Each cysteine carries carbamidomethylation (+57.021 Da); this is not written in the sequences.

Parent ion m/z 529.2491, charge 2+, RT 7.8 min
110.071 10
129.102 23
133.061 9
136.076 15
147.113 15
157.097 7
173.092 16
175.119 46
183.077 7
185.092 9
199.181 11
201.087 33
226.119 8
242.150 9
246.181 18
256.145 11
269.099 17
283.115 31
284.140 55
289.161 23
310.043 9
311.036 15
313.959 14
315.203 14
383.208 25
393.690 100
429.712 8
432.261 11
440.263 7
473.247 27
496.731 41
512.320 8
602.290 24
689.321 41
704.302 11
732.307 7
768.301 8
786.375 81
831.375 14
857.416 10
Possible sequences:
* EAAPSEGGSPR - very strong, 99%
Mods: none
Molecular formula: C42H68N14O18
Theoretical neutral mass: 1056.4836 Da
Error: +0.0 ppm
Explained intensity: 47%
Bond coverage: 6 of 10
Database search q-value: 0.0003
Species: Streptomyces albidoflavus
Measured neutral mass: 1056.484 Da
Peak labels: 157.097 PS-CO internal, 173.092 a2, 175.119 y1, 183.077 b2-H2O, 185.092 PS internal, 201.087 b2, 393.690 y8++, 473.247 y5, 602.290 y6, 689.321 y7, 786.375 y8, 857.416 y9

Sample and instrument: The proteins had been digested by trypsin. The spectra come from Orbitrap Exploris 480, and fragmentation was by HCD.